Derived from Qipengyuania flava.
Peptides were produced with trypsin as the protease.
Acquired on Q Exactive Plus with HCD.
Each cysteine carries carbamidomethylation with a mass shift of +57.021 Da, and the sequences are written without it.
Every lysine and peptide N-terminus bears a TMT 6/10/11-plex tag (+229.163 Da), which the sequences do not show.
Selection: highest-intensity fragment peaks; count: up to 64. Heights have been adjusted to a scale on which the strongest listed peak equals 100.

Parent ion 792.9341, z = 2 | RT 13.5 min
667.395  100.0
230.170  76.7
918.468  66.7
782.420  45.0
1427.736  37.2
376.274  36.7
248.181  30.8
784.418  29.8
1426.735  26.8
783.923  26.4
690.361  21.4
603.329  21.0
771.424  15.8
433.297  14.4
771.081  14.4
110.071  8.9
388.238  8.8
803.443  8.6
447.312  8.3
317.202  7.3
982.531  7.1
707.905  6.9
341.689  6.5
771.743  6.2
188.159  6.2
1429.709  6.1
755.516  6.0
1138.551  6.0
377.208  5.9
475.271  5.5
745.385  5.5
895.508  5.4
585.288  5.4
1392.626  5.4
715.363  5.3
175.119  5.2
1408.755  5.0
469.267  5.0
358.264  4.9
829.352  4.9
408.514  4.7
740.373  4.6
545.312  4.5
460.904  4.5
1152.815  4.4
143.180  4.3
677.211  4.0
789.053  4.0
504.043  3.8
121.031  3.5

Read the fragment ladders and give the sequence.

For precursor m/z 792.9341 and charge 2+: neutral mass 1583.854 Da.

y series, C-terminal residue first, counted from water plus a proton (19.018):
y1 376.274: +357.256 = K(+229.16)
y2 447.312: +71.038 = A
y4 667.395: +220.083 = tentatively G + Y, order unknown
y5 782.420: +115.025 = D
y6 895.508: +113.088 = L/I
y7 982.531: +87.023 = S
Final y -> MH+: 602.33 = an unresolved gap

Stepping through the b ions from the N-terminus, beginning from a proton (1.007):
b1 317.202: +316.195 = S with the terminal +229.16
b2 388.238: +71.036 = A
b3 475.271: +87.033 = S
b4 603.329: +128.058 = Q
b5 690.361: +87.032 = S
b6 803.443: +113.082 = L/I
b7 918.468: +115.025 = D
b9 1138.551: +220.083 = tentatively G + Y, order unknown
Between the last b ion and the whole peptide (MH+ - H2O): 428.30 = tentatively A + K(+229.16), order unknown

Reading, N- to C-terminus: SASQSLD<220.083>AK (unresolved stretches are given as masses). Any L could be I.

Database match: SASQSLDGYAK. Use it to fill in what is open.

GY weighs 220.085, for the gap of 220.083.
Whole peptide: calculated 1583.856 Da, measured 1583.854.

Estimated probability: 99%
Labelled peaks:
376.274	y1
447.312	y2
667.395	y4
782.420	y5
895.508	y6
982.531	y7
317.202	b1
388.238	b2
475.271	b3
603.329	b4
690.361	b5
803.443	b6
918.468	b7
1138.551	b9
358.264	y1-H2O
783.923	precursor-H2O 2+
784.418	precursor-NH3 2+
230.170	intact tag